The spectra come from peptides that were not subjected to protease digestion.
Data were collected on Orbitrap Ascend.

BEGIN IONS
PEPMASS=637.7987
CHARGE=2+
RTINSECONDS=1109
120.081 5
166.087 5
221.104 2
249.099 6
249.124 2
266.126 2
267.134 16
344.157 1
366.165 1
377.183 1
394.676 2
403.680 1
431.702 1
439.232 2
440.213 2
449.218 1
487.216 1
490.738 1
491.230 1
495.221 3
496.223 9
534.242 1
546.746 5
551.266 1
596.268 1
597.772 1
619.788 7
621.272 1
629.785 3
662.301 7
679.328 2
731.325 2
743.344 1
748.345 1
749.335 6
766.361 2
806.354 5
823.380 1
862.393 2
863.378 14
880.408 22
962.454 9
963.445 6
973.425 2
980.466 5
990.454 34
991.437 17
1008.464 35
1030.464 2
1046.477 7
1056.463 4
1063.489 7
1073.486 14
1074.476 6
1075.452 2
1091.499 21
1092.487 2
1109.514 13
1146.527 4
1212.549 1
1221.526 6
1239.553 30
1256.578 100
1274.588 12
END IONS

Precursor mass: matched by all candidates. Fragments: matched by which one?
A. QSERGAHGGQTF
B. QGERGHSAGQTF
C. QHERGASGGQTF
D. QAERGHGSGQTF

C

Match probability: 99%
Identified fragments:
120.081  immonium F
166.087  y(1)
249.099  b(2)-NH3
249.124  y(2)-H2O
266.126  b(2)
267.134  y(2)
344.157  int(GGQT)
377.183  y(3)-H2O
403.680  b(8)-NH3^2
431.702  b(9)-H2O^2
491.230  y(5)-H2O
496.223  b(10)-NH3^2
534.242  b(4)-NH3
546.746  b(11)-NH3^2
551.266  b(4)
596.268  y(6)
662.301  b(6)-NH3
679.328  b(6)
748.345  b(7)-H2O
749.335  b(7)-NH3
766.361  b(7)
806.354  b(8)-NH3
823.380  b(8)
862.393  b(9)-H2O
863.378  b(9)-NH3
880.408  b(9)
980.466  a(10)
990.454  b(10)-H2O
991.437  b(10)-NH3
1008.464  b(10)
1091.499  b(11)-H2O
1092.487  b(11)-NH3
1109.514  b(11)
1146.527  y(11)
1274.588  prec